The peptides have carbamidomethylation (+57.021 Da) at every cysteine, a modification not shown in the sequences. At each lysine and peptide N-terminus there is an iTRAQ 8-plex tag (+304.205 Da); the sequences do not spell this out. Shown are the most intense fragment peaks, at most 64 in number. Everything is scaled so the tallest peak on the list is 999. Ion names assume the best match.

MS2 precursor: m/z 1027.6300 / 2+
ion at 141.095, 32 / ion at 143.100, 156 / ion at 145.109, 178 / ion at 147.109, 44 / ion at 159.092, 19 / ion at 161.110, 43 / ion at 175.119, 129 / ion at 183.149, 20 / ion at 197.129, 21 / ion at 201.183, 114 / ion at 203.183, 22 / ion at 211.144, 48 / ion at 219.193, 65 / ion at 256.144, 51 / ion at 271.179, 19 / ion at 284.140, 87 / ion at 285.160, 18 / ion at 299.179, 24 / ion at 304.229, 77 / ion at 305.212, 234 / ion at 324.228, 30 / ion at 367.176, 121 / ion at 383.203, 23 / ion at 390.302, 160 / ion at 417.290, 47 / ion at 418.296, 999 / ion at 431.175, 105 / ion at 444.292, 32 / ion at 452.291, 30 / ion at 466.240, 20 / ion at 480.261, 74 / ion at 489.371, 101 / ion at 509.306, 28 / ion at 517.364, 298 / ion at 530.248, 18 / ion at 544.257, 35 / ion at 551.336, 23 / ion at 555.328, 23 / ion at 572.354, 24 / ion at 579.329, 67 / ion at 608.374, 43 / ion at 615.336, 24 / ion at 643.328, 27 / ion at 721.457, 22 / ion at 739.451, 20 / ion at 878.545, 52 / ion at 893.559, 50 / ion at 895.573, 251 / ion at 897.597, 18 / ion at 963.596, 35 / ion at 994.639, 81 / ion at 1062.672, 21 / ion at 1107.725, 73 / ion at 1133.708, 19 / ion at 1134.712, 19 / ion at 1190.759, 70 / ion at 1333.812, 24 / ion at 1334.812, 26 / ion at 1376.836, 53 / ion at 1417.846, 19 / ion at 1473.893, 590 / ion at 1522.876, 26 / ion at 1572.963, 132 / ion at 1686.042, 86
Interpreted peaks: 175.119 = y_1 +R | 444.292 = y_4 +GVL | 572.354 = y_5 +Q | 895.573 = y_8 +PLI | 994.639 = y_9 +V | 1107.725 = y_10 +I | 418.296 = b_1 +I | 517.364 = b_2 +V | 271.179 = y_2-NH3 | 555.328 = y_5-NH3 | 878.545 = y_8-NH3 | 1190.759 = y_11-CH4SO | 1376.836 = y_12-CH4SO | 1473.893 = y_13-CH4SO | 1572.963 = y_14-CH4SO | 390.302 = a_1 | 489.371 = a_2 | 183.149 = int. PL-CO | 197.129 = int. VP | 211.144 = int. PL | 256.144 = int. PW-CO | 284.140 = int. PW | 324.228 = int. PLI | 431.175 = int. PWM(ox) | 509.306 = int. PLIQG | 544.257 = int. PWM(ox)I | 608.374 = int. PLIQGV | 643.328 = int. PWM(ox)IV | 159.092 = Imm-W | 305.212 = intact tag
Putative peptide: IVPWM(ox)IVPLIQGVLR
ID confidence: 99%
Lower-ranked matches: none close
PTMs: oxidation on M5 | Share of listed intensity explained: 71% | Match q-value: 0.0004 | From protein: Iron starvation induced protein (ISIP2A, B7FYL2) | Taxon: Phaeodactylum tricornutum | Precursor neutral mass: 2053.245 Da | Order taken from the database: P3-M5, P8-I10, G12-L14

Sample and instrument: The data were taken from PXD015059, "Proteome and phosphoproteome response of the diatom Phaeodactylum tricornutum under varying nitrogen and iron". The biological source of the sample is Phaeodactylum tricornutum. Conditions of this sample: material: cells. The peptides come from proteins digested with trypsin. The instrument used was LTQ Orbitrap Velos.